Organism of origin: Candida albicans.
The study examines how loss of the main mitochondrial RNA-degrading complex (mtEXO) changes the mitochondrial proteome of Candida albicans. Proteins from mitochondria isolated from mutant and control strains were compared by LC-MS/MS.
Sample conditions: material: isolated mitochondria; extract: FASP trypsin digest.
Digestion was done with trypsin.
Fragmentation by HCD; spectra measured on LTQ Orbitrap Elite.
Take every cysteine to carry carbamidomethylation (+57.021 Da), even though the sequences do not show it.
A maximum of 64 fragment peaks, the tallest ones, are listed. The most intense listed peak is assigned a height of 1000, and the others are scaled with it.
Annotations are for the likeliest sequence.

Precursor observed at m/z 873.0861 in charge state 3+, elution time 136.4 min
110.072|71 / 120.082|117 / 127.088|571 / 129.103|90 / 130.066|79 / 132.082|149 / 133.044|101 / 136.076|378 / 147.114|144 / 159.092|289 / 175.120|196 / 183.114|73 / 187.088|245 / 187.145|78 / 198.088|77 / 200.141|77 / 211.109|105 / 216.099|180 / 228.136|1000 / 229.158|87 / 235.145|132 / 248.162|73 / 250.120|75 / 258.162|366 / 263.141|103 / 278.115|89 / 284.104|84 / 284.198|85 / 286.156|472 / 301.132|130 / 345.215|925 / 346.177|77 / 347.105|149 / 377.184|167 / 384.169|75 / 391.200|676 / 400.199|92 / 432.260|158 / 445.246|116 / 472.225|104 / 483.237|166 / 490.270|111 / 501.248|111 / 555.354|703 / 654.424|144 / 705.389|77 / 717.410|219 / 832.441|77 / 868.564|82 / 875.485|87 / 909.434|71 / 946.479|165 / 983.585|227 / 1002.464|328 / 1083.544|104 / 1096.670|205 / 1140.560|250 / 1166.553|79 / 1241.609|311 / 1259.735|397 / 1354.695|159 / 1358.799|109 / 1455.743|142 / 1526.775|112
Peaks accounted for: 175.120: y1; 432.260: y4; 717.410: y6; 832.441: y7; 946.479: y8; 1083.544: y9; 1140.560: y10; 1241.609: y11; 1354.695: y12; 1455.743: y13; 1526.775: y14; 909.434: y16^2+; 1002.464: y18^2+; 1166.553: y21^2+; 286.156: b2; 400.199: b3; 501.248: b4; 483.237: b4-H2O; 258.162: a2; 347.105: int. GEC; 110.072: immonium H; 133.044: immonium C(cam); 159.092: immonium W
First choice: VWNTIGECMATLTGHNDWVSAVR (99%)
PTMs: only the fixed ones
Elemental formula: C113H173N33O35S2
Calculated mass: 2616.2213 Da
Precursor error: +5.8 ppm
Explained intensity: 33%
Source protein: Small ribosomal subunit protein RACK1 (ASC1, P83774)
Position in protein: 134-156
Organism: Candida albicans
Precursor neutral mass: 2616.236 Da